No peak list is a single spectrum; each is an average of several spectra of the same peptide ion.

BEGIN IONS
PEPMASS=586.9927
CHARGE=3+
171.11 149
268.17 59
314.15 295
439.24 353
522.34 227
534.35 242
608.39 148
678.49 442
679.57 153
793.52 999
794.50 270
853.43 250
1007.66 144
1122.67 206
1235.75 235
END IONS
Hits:
1) DPTPILDTIDAPIHLK (probable)
Modified residues: none
Molecular formula: C80H131N19O25
Calculated monoisotopic mass: 1757.9564 Da
Matched intensity: 72%
Order not shown by the fragments: D1-T3, P4-I5, A11-K16
Peak annotations: b3 at 314.15 | y6 at 678.49 | y6 13C at 679.57 | y7 at 793.52 | y7 13C at 794.50 | b8 at 853.43 | y9 at 1007.66 | y10 at 1122.67 | y11 at 1235.75

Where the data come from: Species: Zea mays. Fragmentation technique: HCD. MS2 resolution: low (0.5 m/z tolerance).